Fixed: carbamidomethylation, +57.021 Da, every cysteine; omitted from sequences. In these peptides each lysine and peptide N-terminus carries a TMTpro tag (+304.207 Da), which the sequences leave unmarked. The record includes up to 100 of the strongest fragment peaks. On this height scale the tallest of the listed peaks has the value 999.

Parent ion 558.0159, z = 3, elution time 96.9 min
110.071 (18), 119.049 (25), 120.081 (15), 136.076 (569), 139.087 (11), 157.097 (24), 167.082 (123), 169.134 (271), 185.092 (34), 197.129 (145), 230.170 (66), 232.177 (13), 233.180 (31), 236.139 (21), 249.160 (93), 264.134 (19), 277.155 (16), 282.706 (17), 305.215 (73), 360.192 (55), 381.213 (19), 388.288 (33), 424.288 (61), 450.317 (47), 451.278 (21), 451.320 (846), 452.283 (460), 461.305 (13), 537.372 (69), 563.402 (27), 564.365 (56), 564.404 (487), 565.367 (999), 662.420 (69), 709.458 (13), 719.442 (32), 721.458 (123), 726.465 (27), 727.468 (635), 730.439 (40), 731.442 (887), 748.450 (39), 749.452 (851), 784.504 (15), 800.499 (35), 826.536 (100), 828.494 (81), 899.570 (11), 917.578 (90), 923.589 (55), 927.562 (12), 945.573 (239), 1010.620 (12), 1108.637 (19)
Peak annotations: 451.320 [y1 +K], 564.404 [y2 +L], 282.706 [y2^2], 727.468 [y3 +Y], 826.536 [y4 +V], 923.589 [y5 +P], 1010.620 [y6 +S], 452.283 [b1 +F], 565.367 [b2 +L], 662.420 [b3 +P], 749.452 [b4 +S], 945.573 [b6 +PV], 1108.637 [b7 +Y], 709.458 [y3-18], 731.442 [b4-18], 828.494 [b5-18], 927.562 [b6-18], 424.288 [a1], 537.372 [a2], 721.458 [a4], 917.578 [a6], 157.097 [internal PS-28], 167.082 [internal PS-18], 169.134 [internal PV-28], 185.092 [internal PS], 197.129 [internal PV], 249.160 [internal YL-28], 277.155 [internal YL], 360.192 [internal PVY], 381.213 [internal PSPV], 120.081 [imm(F)], 136.076 [imm(Y)], 305.215 [whole tag]
Proposed sequence: FLPSPVYLK - almost certain, 99%
Modified residues: only the fixed ones; Calculated mass: 1671.0257 Da; Intensity explained: 93%; Bond coverage: 8 of 8; Stretches of unproven order: none

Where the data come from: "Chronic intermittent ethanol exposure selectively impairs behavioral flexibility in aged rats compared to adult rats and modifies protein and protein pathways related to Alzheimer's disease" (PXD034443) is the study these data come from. Organism of origin: Rattus norvegicus. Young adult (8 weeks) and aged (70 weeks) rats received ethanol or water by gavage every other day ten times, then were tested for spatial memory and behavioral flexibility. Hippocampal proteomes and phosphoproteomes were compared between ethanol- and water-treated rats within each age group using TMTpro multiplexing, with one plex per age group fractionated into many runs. Experimental condition: material: hippocampus; time: young adult (8 weeks old at start); tmt mix: ethanol gavage and water gavage rats; fraction: 2. The sample was digested using trypsin. Instrument: Q Exactive HF.